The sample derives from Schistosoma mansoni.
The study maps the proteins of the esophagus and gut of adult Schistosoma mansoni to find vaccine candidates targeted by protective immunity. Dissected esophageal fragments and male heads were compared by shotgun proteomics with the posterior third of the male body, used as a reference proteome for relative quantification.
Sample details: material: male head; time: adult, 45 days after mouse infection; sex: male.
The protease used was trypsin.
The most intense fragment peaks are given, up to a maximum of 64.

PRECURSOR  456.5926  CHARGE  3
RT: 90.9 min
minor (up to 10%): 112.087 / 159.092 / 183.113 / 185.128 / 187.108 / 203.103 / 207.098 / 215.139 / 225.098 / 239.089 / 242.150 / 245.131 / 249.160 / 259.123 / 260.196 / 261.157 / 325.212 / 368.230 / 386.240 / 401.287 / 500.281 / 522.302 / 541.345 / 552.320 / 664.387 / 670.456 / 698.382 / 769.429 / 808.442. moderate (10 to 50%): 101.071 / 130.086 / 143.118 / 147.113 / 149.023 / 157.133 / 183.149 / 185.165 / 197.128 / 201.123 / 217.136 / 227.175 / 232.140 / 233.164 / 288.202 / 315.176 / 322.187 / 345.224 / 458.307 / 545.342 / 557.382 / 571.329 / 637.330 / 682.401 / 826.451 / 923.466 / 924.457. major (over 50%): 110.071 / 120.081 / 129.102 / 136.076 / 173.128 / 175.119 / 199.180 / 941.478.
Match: LISLN(+0.98)GSHSIIGR
Match confidence: firm, 98%
Mods: deamidation on N5; Residues whose order the peaks leave open: S3-L4
Labelled peaks: 175.119: y1, 232.140: y2, 345.224: y3, 458.307: y4, 545.342: y5, 682.401: y6, 769.429: y7, 826.451: y8, 941.478: y9, 227.175: b2, 664.387: y6-H2O, 808.442: y8-H2O, 923.466: y9-H2O, 924.457: y9-NH3, 199.180: a2, 110.071: Imm-H, 112.087: Imm-R-NH3